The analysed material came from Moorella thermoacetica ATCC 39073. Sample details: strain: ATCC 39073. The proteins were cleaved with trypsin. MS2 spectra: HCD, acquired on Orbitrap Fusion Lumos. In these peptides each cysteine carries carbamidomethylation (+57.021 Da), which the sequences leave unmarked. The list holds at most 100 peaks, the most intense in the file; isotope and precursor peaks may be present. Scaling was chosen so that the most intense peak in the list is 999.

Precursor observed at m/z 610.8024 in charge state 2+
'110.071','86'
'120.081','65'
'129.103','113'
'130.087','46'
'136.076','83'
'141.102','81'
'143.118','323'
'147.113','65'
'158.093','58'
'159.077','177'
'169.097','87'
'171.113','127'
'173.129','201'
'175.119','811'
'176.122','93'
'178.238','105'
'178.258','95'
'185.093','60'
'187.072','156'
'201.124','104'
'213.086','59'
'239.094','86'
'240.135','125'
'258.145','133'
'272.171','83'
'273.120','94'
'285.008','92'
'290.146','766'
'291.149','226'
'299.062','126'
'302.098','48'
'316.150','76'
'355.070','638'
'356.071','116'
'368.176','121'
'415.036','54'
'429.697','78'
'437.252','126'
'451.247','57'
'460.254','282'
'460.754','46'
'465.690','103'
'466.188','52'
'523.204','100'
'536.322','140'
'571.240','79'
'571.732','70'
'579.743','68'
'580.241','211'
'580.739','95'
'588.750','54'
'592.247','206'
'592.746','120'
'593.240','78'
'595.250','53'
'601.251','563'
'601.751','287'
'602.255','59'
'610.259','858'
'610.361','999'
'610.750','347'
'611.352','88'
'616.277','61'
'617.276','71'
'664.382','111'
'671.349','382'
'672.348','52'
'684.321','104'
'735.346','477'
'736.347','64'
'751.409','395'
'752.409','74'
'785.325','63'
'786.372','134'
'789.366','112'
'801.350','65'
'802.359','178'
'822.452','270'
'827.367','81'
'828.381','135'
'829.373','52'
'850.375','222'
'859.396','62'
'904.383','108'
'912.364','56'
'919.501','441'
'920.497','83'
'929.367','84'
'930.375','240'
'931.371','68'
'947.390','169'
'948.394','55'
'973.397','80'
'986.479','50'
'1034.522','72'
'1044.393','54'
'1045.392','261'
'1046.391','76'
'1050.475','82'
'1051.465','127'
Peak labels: 175.119 is y1 | 735.346 is y7 | 368.176 is y7(2+) | 850.375 is y8 | 171.113 is b2 | 258.145 is b3 | 158.093 is y1-17 | 671.349 is y7-64 | 786.372 is y8-64 | 240.135 is b3-18 | 143.118 is a2 | 176.122 is y1 13C | 672.348 is y7-64 13C | 736.347 is y7 13C
Ranked matches:
  GISIDPSTM(+15.99)GAR, 90%
PTMs: oxidation on M9 | Explained intensity: 19% | Backbone bonds with an ion: 5 of 11 | Protein's organism: Moorella thermoacetica